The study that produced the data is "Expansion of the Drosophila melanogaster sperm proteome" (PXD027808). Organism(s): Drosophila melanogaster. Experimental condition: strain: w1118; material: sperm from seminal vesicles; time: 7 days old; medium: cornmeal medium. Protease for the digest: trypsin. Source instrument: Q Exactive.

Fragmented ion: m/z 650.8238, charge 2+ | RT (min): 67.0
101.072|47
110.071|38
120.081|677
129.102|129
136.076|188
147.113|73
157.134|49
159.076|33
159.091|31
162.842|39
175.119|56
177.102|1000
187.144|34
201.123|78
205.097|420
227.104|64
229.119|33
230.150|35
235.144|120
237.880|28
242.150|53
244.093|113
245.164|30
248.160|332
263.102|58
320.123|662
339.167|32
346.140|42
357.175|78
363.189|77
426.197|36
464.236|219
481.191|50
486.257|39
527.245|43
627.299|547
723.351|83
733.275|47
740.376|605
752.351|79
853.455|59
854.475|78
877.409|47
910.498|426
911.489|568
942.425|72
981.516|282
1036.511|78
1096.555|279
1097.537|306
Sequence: GFDAGLLYTDTK (confident, 99%)
PTMs: none
Error: -1.3 ppm
Matched intensity: 75%
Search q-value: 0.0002
Measured neutral mass: 1299.633 Da
Peak assignments: 177.102 = a2, 120.081 = imm. F, 320.123 = b3, 740.376 = y6, 627.299 = y5, 910.498 = y8, 205.097 = b2, 248.160 = y2, 981.516 = y9, 1096.555 = y10, 464.236 = y4, 136.076 = imm. Y, 129.102 = y1-H2O, 244.093 = internal-DAG, 723.351 = y6-NH3, 357.175 = internal-DAGL, 363.189 = y3, 147.113 = y1, 853.455 = y7, 263.102 = internal-FD, 242.150 = internal-AGL, 481.191 = internal-YTDT, 230.150 = y2-H2O